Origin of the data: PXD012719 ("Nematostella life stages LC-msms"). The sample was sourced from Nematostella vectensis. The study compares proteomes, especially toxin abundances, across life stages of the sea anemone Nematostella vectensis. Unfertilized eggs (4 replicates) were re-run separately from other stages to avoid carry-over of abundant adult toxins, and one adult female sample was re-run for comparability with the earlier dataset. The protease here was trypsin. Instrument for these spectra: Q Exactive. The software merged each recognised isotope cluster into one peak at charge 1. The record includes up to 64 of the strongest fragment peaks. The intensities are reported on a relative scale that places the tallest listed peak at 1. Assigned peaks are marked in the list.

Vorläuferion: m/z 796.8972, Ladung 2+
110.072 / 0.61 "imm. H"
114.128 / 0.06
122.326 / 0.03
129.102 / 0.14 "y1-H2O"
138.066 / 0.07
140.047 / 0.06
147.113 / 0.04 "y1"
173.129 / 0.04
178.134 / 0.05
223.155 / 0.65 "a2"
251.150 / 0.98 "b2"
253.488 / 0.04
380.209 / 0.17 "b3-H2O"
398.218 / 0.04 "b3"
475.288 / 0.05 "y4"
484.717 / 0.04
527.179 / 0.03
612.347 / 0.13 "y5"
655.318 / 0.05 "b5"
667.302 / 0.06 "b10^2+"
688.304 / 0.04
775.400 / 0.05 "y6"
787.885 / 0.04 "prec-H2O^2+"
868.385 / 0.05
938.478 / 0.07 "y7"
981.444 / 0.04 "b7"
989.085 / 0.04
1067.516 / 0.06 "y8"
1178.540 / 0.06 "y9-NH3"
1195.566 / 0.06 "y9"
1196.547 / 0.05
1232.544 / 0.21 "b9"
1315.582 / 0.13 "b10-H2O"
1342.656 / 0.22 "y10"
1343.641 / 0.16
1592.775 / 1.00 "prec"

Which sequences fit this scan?
  HLFQEYYHNTIK | 0.99

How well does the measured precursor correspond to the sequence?
Taking 796.8964 as the calculated m/z, the error equals +1.0 ppm.

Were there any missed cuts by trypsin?
Zero.

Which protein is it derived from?
E1 ubiquitin-activating enzyme (NEMVEDRAFT_v1g129964, A7SSG6), residues 662 to 673.